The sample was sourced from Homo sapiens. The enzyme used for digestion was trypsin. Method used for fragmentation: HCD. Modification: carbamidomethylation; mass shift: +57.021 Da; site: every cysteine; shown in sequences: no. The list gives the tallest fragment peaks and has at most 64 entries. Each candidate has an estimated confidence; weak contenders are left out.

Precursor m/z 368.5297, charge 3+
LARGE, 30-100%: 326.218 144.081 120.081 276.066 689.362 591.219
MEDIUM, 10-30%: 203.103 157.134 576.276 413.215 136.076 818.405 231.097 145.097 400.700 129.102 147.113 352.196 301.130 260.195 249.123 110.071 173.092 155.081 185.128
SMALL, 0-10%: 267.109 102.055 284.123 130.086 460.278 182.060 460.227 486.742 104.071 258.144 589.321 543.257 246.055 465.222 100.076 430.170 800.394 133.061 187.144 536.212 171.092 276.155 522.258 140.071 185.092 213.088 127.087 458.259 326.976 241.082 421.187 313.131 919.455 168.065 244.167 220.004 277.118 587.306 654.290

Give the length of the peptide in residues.
9 residues long.

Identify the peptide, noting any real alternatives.
LATELYHQ[+0.9840]K (99%)

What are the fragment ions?
147.113 -> y1, 276.155 -> y2, 413.215 -> y3, 576.276 -> y4, 689.362 -> y5, 818.405 -> y6, 919.455 -> y7, 460.227 -> y7++, 185.128 -> b2, 129.102 -> y1-H2O, 130.086 -> y1-NH3, 258.144 -> y2-H2O, 800.394 -> y6-H2O, 400.700 -> y6-H2O++, 486.742 -> y8-H2O++, 157.134 -> a2, 430.170 -> internal-YHQ[+0.9840], 543.257 -> internal-ELYH, 102.055 -> imm. E, 110.071 -> imm. H, 136.076 -> imm. Y

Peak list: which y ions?
y1, y2, y3, y4, y5, y6 and y7.

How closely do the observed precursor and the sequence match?
m/z (calc) = 368.5292; error = +1.3 ppm.

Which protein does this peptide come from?
Glutamine--fructose-6-phosphate aminotransferase [isomerizing] 1 (GFPT1, Q06210), residues 548 to 556.

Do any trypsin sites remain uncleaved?
None.